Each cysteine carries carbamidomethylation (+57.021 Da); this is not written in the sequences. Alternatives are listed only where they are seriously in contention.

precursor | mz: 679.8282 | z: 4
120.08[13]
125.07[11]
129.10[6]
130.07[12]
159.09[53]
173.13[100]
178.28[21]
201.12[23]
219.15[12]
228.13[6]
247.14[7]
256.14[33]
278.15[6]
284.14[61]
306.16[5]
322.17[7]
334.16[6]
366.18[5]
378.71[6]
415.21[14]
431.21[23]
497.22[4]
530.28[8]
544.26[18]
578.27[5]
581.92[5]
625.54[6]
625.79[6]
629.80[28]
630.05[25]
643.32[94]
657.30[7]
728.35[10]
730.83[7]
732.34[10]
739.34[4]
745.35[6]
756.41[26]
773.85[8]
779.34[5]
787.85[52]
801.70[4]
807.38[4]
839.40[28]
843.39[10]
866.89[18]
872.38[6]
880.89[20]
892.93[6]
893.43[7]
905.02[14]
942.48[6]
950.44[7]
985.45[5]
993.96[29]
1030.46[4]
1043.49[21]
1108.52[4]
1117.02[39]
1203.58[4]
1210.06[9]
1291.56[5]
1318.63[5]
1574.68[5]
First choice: SIPWFVSDVTEHDFNWIVEHMK (99%)
Chemical formula: C127H178N30O35S
Calculated mass: 2715.2792 Da
Precursor error: +1.7 ppm
Protein's organism: Mus musculus
Measured neutral mass: 2715.284 Da
Stretches of unproven order: S1-I2, T10-E11, D13-N15, M21-K22
Peak labels:
y2 278.15
y3 415.21
y4 544.26
y5 643.32
y5++ 322.17
y6 756.41
y6++ 378.71
y7 942.48
y10 1318.63
y11++ 728.35
y13++ 843.39
y14++ 892.93
y15++ 950.44
y16++ 993.96
y17++ 1043.49
y18++ 1117.02
y19++ 1210.06
y20+++ 839.40
y20++++ 629.80
b2 201.12
y1-H2O 129.10
y16-NH3++ 985.45
a2 173.13
int FV-CO 219.15
int FV 247.14
int PW-CO 256.14
int PW 284.14
int WF-CO 306.16
int WF 334.16
int VEH 366.18
int PWF 431.21
int VEHM 497.22
int PWFV 530.28
int PWFVSD 732.34
imm F 120.08
imm W 159.09
y20++++ M+1 630.05
y14++ M+1 893.43

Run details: The biological material was derived from Mus musculus. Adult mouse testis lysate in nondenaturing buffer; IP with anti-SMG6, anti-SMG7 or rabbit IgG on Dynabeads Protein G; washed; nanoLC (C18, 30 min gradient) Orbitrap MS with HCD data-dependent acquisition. Experimental condition: material: chromatoid body from testis; genotype: Smg6 germ-cell conditional knockout (Ngn3-Cre); extract: DDX4 immunoprecipitation (chromatoid body isolation). Protein digestion was performed with trypsin. Mass spectrometer: LTQ Orbitrap Elite. Fragmentation method: HCD.